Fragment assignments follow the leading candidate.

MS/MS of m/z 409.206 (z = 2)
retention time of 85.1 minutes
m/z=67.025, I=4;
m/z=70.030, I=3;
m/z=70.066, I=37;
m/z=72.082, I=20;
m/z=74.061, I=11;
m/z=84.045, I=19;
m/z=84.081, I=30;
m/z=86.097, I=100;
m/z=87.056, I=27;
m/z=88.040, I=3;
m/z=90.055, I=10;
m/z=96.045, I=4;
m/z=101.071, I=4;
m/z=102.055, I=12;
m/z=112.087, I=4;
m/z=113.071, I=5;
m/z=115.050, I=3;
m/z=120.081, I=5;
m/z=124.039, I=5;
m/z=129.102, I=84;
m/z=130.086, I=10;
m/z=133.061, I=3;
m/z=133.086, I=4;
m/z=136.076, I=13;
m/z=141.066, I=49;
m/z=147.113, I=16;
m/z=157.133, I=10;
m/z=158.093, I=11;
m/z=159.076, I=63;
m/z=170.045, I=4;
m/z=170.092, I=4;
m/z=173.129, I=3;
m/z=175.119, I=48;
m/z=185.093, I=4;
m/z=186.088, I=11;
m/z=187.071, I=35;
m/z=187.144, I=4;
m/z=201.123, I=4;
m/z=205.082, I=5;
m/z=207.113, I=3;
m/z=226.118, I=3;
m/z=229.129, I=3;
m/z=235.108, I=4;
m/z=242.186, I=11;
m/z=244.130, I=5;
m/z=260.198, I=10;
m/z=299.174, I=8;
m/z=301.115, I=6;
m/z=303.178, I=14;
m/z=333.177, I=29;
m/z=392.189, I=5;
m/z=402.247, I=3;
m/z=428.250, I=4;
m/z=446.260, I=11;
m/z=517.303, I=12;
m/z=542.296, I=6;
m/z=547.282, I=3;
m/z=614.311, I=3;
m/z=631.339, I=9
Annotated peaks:
L/I immonium 86.097
a2 159.076
b2 187.071
K-NH3 immonium 84.081
y3 333.177
N immonium 87.056
E-H2O immonium 84.045
E immonium 102.055
y5 517.303
y4 446.260
y1 90.055
y6 631.339
int NAL 299.174
b3 301.115
y2 205.082
y4-H2O 428.250
y6-NH3 614.311
D immonium 88.040
Match: GENALKDA, probability 0.99
PTMs: none
Theoretical neutral mass: 816.3977 Da
Intensity explained: 46%
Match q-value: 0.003
Observed mass: 816.397 Da
Stretches of unproven order: G1-E2

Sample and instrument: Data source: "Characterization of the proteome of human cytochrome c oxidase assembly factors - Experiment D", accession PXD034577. This one is from Homo sapiens. Conditions of this sample: strain: HEK293T; treatment: pull-down of COX11. The protein sample was treated with trypsin for digestion. Run on LTQ Orbitrap.